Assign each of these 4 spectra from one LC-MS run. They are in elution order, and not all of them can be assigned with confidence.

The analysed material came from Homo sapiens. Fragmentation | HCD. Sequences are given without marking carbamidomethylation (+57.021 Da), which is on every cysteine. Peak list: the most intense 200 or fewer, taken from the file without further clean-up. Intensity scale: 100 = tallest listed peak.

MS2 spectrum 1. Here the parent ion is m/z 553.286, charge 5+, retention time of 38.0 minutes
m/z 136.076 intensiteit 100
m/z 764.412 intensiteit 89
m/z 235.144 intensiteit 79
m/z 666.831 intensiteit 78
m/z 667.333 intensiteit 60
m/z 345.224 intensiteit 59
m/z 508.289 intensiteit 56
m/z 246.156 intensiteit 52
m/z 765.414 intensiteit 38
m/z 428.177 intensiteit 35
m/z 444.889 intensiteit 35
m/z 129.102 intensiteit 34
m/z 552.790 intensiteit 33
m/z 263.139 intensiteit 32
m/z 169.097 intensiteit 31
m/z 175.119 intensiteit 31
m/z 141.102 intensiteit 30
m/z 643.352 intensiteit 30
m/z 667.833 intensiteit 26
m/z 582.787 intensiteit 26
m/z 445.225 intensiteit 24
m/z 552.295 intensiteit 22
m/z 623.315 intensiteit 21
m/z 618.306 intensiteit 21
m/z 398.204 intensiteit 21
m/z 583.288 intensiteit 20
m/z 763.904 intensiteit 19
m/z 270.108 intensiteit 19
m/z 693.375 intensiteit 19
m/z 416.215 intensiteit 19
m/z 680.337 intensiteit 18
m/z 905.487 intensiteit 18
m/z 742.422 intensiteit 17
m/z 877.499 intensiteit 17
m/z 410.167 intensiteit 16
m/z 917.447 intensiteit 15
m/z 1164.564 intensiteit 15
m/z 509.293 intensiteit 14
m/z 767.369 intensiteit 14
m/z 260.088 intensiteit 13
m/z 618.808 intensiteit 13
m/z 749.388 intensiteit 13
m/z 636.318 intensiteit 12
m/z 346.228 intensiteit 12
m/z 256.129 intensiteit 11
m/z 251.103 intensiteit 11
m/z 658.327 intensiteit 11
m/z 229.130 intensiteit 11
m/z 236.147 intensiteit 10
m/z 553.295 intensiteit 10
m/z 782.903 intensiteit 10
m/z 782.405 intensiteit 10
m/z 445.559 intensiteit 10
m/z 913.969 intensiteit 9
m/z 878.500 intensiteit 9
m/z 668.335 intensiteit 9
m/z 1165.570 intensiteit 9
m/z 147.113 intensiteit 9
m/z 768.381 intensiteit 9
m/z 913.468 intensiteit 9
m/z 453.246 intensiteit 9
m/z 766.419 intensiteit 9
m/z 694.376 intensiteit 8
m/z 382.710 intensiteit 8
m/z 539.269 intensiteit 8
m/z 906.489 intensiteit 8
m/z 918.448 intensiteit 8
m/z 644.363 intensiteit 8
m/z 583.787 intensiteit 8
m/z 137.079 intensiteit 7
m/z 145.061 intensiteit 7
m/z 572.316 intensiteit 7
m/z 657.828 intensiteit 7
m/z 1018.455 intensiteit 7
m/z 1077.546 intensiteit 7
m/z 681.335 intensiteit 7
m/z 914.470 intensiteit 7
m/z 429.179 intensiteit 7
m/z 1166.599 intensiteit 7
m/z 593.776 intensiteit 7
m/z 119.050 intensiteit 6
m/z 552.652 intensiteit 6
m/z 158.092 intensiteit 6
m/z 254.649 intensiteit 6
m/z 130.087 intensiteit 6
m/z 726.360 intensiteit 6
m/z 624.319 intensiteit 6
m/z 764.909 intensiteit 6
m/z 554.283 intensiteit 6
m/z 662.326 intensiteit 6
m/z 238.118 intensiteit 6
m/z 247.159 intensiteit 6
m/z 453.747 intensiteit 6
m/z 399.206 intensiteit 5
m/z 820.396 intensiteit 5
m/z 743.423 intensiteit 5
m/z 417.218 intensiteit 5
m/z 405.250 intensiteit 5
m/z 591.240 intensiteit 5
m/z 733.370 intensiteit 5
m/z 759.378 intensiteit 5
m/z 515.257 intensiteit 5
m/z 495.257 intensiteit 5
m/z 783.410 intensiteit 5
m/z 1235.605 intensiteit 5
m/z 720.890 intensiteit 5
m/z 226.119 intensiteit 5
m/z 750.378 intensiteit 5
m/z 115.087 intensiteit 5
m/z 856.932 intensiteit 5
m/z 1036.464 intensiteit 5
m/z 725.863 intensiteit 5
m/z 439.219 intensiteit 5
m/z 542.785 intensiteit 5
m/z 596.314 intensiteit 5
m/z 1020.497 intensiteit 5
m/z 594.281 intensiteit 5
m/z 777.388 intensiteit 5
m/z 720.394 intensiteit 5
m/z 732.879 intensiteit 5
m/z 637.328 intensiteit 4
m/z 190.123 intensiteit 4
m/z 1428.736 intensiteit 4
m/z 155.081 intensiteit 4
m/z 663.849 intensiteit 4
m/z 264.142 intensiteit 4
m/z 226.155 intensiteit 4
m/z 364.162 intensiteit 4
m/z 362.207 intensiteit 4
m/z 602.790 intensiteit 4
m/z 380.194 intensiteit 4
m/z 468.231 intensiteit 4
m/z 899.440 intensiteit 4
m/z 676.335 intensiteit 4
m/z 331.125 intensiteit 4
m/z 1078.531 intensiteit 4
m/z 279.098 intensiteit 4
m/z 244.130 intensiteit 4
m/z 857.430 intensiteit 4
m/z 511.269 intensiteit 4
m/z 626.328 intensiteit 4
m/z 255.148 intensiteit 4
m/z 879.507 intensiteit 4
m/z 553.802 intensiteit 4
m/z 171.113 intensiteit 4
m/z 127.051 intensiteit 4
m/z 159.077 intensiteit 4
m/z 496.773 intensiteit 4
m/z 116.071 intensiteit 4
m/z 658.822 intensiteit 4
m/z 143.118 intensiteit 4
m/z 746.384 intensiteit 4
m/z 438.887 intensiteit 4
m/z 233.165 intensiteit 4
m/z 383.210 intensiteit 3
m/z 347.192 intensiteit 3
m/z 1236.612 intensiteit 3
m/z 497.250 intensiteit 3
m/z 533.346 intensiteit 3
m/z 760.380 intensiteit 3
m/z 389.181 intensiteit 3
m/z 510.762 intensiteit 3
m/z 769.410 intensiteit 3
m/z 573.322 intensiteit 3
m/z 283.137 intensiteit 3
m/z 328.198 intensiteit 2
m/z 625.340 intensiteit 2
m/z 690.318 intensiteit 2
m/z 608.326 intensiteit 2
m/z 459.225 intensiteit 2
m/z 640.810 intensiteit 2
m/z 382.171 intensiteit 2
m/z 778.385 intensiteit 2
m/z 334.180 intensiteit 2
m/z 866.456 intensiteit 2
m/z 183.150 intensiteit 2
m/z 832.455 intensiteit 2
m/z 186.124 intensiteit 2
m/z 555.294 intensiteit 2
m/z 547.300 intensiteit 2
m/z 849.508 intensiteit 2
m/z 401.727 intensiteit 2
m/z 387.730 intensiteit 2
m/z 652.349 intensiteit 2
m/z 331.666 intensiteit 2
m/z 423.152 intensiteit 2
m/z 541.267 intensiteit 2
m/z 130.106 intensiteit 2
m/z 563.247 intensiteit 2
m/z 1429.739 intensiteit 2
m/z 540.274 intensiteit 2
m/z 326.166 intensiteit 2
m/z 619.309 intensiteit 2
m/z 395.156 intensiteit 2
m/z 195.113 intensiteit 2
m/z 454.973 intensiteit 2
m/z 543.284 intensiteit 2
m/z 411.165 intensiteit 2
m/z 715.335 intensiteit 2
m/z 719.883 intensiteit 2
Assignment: [Acetyl]-GKPGDKPPPLCGAIPASGDYVARPGDK
Reliability: strong, 90%
Elemental formula: C121H192N34O38S | Calculated mass: 2761.3857 Da | Share of listed intensity explained: 39% | Cleavages seen: 11 of 26 | Protein's organism: Homo sapiens | Precursor neutral mass: 2761.394 Da
Assignments: 147.113 = y1, 416.215 = y4, 572.316 = y5, 643.352 = y6, 742.422 = y7, 905.487 = y8, 453.246 = y8^2+, 510.762 = y9^2+, 539.269 = y10^2+, 1164.564 = y11, 582.787 = y11^2+, 1235.605 = y12, 618.306 = y12^2+, 666.831 = y13^2+, 444.889 = y13^3+, 129.102 = y1-H2O, 130.087 = y1-NH3, 244.130 = y2-H2O, 398.204 = y4-H2O, 555.294 = y5-NH3, 626.328 = y6-NH3, 657.828 = y13-H2O^2+, 750.378 = y15-NH3^2+, 238.118 = internal-PAS-H2O, 256.129 = internal-PAS, 260.088 = internal-SGD, 270.108 = internal-PGD, 331.125 = internal-ASGD, 405.250 = internal-PPPL, 423.152 = internal-SGDY, 428.177 = internal-PASGD, 468.231 = internal-PPLC, 495.257 = internal-PGDKP, 591.240 = internal-PASGDY, 136.076 = immonium Y, 130.106 = y1-H2O M+1, 137.079 = immonium Y M+1, 399.206 = y4-H2O M+1, 417.218 = y4 M+1, 429.179 = internal-PASGD M+1, 445.225 = y13^3+ M+1, 445.559 = y13^3+ M+2, 453.747 = y8^2+ M+1, 573.322 = y5 M+1, 583.288 = y11^2+ M+1, 583.787 = y11^2+ M+2, 618.808 = y12^2+ M+1, 619.309 = y12^2+ M+2, 658.327 = y13-H2O^2+ M+1, 667.333 = y13^2+ M+1, 667.833 = y13^2+ M+2, 668.335 = y13^2+ M+3, 743.423 = y7 M+1, 906.489 = y8 M+1, 1165.570 = y11 M+1, 1236.612 = y12 M+1

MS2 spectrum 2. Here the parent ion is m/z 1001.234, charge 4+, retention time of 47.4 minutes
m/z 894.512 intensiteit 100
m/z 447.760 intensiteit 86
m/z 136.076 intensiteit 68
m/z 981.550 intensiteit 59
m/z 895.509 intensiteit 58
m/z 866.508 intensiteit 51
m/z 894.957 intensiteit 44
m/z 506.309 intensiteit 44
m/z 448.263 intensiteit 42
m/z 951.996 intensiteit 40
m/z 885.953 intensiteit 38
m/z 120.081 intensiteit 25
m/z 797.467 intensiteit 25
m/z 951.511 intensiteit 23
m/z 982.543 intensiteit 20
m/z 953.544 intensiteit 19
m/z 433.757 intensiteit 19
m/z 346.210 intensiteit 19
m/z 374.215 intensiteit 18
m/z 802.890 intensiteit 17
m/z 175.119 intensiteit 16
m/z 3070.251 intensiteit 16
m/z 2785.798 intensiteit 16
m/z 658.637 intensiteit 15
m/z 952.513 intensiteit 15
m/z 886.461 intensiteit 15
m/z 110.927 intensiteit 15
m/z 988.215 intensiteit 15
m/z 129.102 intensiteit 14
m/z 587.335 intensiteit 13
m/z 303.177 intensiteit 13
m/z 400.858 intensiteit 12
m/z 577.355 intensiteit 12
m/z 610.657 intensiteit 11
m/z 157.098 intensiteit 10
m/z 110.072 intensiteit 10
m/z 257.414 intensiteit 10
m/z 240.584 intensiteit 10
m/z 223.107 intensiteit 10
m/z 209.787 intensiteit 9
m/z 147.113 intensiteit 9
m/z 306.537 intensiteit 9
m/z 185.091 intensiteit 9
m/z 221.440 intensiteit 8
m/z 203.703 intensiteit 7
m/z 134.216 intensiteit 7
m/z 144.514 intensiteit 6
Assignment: [Acetyl]-LIHAPPQRPQDDYSVLFEDTSYADGYSPPLNVAQR
Reliability: weak, 60%
Precursor neutral mass: 4000.907 Da
Assignments: 175.119 = y1, 303.177 = y2, 374.215 = y3, 587.335 = y5, 797.467 = y7, 894.512 = y8, 447.760 = y8^2+, 981.550 = y9, 157.098 = internal-SP-CO, 185.091 = internal-SP, 110.072 = immonium H, 120.081 = immonium F, 136.076 = immonium Y, 448.263 = y8^2+ M+1, 895.509 = y8 M+1

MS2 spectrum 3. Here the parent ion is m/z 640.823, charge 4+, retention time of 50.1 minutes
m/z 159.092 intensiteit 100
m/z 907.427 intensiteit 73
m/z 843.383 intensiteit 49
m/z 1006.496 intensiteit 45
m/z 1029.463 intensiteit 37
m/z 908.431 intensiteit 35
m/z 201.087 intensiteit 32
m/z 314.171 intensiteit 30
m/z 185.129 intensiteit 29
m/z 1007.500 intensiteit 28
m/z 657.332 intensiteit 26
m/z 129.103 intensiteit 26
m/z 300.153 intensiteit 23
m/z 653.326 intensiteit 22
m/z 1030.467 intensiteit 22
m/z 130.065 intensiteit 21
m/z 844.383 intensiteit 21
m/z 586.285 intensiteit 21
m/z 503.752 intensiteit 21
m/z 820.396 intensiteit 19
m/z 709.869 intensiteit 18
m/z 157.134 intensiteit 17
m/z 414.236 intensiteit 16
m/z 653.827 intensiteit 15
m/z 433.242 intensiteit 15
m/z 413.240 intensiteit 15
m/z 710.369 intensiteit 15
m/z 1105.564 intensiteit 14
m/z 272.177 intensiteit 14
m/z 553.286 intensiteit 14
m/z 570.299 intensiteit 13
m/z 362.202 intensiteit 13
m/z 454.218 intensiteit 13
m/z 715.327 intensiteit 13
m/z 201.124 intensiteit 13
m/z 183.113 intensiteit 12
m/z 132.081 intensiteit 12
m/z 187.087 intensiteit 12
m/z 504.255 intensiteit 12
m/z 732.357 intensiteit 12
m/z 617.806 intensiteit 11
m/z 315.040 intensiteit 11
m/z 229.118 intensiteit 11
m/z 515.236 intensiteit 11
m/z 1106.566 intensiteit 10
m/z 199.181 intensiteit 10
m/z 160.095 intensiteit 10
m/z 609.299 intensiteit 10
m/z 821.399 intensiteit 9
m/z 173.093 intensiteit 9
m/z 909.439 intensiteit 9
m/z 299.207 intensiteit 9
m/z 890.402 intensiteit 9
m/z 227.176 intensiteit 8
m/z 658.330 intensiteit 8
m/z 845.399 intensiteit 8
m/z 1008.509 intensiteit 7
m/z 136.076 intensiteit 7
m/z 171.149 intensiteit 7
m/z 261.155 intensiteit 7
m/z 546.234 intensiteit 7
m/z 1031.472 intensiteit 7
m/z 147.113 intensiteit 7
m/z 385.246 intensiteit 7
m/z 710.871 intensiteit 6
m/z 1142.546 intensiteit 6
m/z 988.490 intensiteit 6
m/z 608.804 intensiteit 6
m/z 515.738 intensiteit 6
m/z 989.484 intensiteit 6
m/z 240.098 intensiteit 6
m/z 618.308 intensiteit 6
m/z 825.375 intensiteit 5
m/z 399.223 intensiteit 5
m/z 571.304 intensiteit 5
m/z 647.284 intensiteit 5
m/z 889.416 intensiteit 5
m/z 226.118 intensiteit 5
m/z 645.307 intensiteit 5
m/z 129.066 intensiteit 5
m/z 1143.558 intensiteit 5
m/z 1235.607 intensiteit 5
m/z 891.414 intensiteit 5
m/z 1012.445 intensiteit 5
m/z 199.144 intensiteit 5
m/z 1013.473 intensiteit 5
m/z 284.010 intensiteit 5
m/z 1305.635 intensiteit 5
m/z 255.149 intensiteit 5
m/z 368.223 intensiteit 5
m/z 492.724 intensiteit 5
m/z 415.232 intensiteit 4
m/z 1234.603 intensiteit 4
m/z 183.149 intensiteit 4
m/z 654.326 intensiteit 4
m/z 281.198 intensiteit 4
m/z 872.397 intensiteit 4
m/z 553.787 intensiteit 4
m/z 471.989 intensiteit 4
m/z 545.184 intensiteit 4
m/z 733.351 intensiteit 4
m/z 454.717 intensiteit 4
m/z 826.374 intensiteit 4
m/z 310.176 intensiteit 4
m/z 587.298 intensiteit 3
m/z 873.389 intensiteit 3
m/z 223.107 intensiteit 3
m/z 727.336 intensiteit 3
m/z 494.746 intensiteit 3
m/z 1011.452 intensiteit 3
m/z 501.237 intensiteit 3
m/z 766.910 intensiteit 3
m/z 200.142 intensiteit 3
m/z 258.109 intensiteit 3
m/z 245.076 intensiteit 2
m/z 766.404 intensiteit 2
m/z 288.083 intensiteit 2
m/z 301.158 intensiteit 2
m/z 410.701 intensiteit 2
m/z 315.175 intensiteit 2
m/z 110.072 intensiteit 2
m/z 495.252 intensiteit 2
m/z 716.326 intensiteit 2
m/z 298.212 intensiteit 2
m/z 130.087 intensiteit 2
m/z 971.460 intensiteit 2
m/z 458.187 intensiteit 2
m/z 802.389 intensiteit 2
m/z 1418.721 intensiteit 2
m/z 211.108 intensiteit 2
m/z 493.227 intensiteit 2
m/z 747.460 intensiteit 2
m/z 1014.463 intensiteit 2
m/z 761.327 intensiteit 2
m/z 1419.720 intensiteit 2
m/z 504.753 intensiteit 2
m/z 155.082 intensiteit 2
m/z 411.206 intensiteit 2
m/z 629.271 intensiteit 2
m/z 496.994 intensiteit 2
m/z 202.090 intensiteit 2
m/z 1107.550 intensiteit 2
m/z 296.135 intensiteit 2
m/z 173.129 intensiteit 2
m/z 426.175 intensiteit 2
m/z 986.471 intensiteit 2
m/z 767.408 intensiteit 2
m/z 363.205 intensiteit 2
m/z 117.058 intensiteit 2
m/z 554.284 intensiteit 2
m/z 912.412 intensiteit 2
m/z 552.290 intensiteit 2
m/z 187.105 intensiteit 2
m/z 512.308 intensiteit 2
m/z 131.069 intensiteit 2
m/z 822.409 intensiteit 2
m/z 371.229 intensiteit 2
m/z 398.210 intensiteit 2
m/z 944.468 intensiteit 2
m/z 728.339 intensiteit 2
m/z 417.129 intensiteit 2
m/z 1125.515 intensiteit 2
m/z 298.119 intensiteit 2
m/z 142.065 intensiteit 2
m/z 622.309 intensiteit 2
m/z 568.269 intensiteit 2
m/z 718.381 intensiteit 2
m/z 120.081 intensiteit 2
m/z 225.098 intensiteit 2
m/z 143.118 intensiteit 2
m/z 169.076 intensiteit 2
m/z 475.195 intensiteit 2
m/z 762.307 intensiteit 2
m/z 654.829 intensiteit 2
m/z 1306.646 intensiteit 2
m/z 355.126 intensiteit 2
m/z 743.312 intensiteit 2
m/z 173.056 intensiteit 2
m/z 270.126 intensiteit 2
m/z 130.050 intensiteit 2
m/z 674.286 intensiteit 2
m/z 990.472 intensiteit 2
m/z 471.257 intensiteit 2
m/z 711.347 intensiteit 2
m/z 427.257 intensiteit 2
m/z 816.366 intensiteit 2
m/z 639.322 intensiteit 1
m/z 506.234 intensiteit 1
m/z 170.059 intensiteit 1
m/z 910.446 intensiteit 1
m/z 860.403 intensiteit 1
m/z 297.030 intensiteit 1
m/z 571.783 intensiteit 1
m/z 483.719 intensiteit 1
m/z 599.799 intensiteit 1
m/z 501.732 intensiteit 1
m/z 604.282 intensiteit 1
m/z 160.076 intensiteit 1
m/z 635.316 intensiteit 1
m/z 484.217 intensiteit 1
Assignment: KAVDGDEQWILAEVVSYSHATNK
Reliability: very strong, 99%
Elemental formula: C113H174N30O38 | Calculated mass: 2559.2605 Da | Share of listed intensity explained: 82% | Cleavages seen: 21 of 22 | Protein's organism: Homo sapiens | Precursor neutral mass: 2559.263 Da
Assignments: 147.113 = y1, 261.155 = y2, 362.202 = y3, 433.242 = y4, 570.299 = y5, 657.332 = y6, 820.396 = y7, 410.701 = y7^2+, 907.427 = y8, 454.218 = y8^2+, 1006.496 = y9, 503.752 = y9^2+, 1105.564 = y10, 553.286 = y10^2+, 1234.603 = y11, 617.806 = y11^2+, 1305.635 = y12, 653.326 = y12^2+, 1418.721 = y13, 709.869 = y13^2+, 766.404 = y14^2+, 200.142 = b2, 299.207 = b3, 414.236 = b4, 471.257 = b5, 586.285 = b6, 715.327 = b7, 843.383 = b8, 1029.463 = b9, 515.236 = b9^2+, 1142.546 = b10, 571.783 = b10^2+, 129.103 = y1-H2O, 130.087 = y1-NH3, 173.093 = y3-NH3^2+, 415.232 = y4-H2O, 552.290 = y5-H2O, 802.389 = y7-H2O, 889.416 = y8-H2O, 890.402 = y8-NH3, 988.490 = y9-H2O, 494.746 = y9-H2O^2+, 608.804 = y11-H2O^2+, 609.299 = y11-NH3^2+, 183.113 = b2-NH3, 281.198 = b3-H2O, 568.269 = b6-H2O, 825.375 = b8-H2O, 1011.452 = b9-H2O, 1012.445 = b9-NH3, 506.234 = b9-H2O^2+, 1125.515 = b10-NH3, 157.134 = internal-LA-CO, 171.149 = internal-VV-CO, 173.056 = internal-DG, 185.129 = internal-LA, 199.144 = internal-VV, 199.181 = internal-IL-CO, 201.087 = internal-AE, 201.124 = internal-EV-CO, 211.108 = internal-EV-H2O, 225.098 = internal-SH, 227.176 = internal-IL, 229.118 = internal-EV, 240.098 = internal-EQ-H2O, 245.076 = internal-DE, 258.109 = internal-EQ, 288.083 = internal-DGD, 296.135 = internal-SHA, 298.212 = internal-ILA, 300.153 = internal-AEV, 314.171 = internal-LAE, 399.223 = internal-AEVV, 413.240 = internal-LAEV, 427.257 = internal-ILAE, 475.195 = internal-SYSH, 110.072 = immonium H, 136.076 = immonium Y, 159.092 = immonium W, 160.095 = immonium W M+1, 202.090 = internal-AE M+1, 301.158 = internal-AEV M+1, 315.175 = internal-LAE M+1, 363.205 = y3 M+1, 411.206 = y7^2+ M+1, 454.717 = y8^2+ M+1, 495.252 = y9-H2O^2+ M+1, 504.255 = y9^2+ M+1, 504.753 = y9^2+ M+2, 515.738 = b9^2+ M+1, 553.787 = y10^2+ M+1, 554.284 = y10^2+ M+2, 571.304 = y5 M+1, 618.308 = y11^2+ M+1, 653.827 = y12^2+ M+1, 654.326 = y12^2+ M+2, 654.829 = y12^2+ M+3, 658.330 = y6 M+1, 710.369 = y13^2+ M+1, 710.871 = y13^2+ M+2, 716.326 = b7 M+1, 766.910 = y14^2+ M+1, 767.408 = y14^2+ M+2, 821.399 = y7 M+1, 822.409 = y7 M+2, 826.374 = b8-H2O M+1, 844.383 = b8 M+1, 908.431 = y8 M+1, 909.439 = y8 M+2, 910.446 = y8 M+3, 989.484 = y9-H2O M+1, 1007.500 = y9 M+1, 1008.509 = y9 M+2, 1030.467 = b9 M+1, 1031.472 = b9 M+2, 1106.566 = y10 M+1, 1143.558 = b10 M+1, 1235.607 = y11 M+1, 1306.646 = y12 M+1, 1419.720 = y13 M+1

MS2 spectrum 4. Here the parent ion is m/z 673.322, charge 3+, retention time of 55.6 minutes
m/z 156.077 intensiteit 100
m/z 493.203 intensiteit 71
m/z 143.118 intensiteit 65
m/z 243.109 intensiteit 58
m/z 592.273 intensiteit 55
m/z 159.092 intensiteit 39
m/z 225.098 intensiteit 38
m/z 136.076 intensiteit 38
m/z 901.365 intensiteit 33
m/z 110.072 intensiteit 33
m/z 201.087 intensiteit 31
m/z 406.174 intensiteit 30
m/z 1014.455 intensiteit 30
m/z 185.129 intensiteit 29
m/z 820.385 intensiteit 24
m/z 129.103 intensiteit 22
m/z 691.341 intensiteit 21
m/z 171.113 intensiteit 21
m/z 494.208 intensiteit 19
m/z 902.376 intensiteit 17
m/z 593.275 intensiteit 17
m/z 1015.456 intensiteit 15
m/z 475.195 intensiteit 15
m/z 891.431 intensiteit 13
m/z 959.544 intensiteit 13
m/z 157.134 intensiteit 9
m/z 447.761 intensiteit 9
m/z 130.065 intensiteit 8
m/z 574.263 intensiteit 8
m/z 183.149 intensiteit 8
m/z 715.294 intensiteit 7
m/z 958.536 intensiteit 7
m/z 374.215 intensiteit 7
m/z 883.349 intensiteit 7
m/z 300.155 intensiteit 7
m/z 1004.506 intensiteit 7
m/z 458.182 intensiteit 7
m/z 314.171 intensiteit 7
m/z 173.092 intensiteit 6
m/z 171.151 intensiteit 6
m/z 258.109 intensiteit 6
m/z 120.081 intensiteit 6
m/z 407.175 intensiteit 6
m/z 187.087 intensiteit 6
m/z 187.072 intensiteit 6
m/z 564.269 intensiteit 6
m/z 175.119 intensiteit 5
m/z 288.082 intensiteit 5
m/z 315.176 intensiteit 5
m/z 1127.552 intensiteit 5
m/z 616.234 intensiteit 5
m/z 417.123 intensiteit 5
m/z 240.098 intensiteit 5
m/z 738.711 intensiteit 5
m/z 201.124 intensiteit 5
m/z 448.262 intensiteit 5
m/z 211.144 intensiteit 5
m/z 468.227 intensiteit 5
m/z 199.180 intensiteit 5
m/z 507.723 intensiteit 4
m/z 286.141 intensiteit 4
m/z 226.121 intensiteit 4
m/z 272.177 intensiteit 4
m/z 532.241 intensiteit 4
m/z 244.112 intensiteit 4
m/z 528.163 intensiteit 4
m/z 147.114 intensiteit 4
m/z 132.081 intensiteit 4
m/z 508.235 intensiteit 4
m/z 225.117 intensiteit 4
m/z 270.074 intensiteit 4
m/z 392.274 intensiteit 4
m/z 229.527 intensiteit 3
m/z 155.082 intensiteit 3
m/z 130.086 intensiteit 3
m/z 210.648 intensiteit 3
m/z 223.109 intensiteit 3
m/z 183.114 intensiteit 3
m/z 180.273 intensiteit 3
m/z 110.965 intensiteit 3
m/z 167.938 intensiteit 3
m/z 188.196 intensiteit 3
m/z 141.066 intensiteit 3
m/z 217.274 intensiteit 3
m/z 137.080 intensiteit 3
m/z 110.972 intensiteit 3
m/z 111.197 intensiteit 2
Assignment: AVDGDEQWILAEVVSYSH
Reliability: very strong, 99%
Elemental formula: C90H132N22O31 | Calculated mass: 2016.9429 Da | Share of listed intensity explained: 79% | Cleavages seen: 13 of 17 | Protein's organism: Homo sapiens | Precursor neutral mass: 2016.944 Da
Assignments: 156.077 = y1, 243.109 = y2, 406.174 = y3, 493.203 = y4, 592.273 = y5, 691.341 = y6, 820.385 = y7, 891.431 = y8, 1004.506 = y9, 171.113 = b2, 286.141 = b3, 715.294 = b7, 901.365 = b8, 1014.455 = b9, 1127.552 = b10, 225.098 = y2-H2O, 475.195 = y4-H2O, 574.263 = y5-H2O, 883.349 = b8-H2O, 143.118 = a2, 157.134 = internal-LA-CO, 173.092 = internal-AE-CO, 185.129 = internal-LA, 201.087 = internal-AE, 240.098 = internal-EQ-H2O, 258.109 = internal-EQ, 288.082 = internal-DGD, 300.155 = internal-AEV, 314.171 = internal-LAE, 417.123 = internal-DGDE, 110.072 = immonium H, 136.076 = immonium Y, 159.092 = immonium W, 137.080 = immonium Y M+1, 244.112 = y2 M+1, 407.175 = y3 M+1, 494.208 = y4 M+1, 593.275 = y5 M+1, 902.376 = b8 M+1, 1015.456 = b9 M+1